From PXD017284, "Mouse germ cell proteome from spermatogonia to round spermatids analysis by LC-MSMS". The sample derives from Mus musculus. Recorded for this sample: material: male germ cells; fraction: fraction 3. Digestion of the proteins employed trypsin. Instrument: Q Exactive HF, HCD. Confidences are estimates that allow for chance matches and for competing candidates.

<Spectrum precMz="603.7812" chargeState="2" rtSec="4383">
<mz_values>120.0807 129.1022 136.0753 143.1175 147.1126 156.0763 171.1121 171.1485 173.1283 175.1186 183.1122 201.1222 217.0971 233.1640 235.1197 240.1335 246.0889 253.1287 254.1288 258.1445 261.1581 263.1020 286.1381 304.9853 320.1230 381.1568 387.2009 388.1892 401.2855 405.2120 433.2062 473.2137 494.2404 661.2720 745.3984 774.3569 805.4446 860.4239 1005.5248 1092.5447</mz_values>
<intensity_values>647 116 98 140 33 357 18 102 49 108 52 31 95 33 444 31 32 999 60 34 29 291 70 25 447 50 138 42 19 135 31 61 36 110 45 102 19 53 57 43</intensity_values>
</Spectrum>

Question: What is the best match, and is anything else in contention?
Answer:
* FDGILGMGYPH (prob. 99%)

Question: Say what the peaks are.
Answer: 156.0763: y1 | 253.1287: y2 | 473.2137: y4 | 661.2720: y6 | 774.3569: y7 | 263.1020: b2 | 320.1230: b3 | 433.2062: b4 | 235.1197: y2-H2O | 405.2120: a4 | 143.1175: int GI-CO | 171.1121: int GI | 246.0889: int GMG | 286.1381: int DGI | 120.0807: F immonium | 136.0753: Y immonium

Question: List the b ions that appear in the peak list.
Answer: b2, b3 and b4.

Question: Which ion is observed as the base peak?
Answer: The signal at m/z 253.1287 corresponds to y2, namely the last 2 residues (PH), charge 1+.

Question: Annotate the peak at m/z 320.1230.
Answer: The ion observed at m/z 320.1230 is b3. It represents the first 3 residues (FDG), charge 1+.

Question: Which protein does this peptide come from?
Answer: Cathepsin D (Ctsd, P18242), residues 193 to 203 (not unique: other genes encoding it, 1).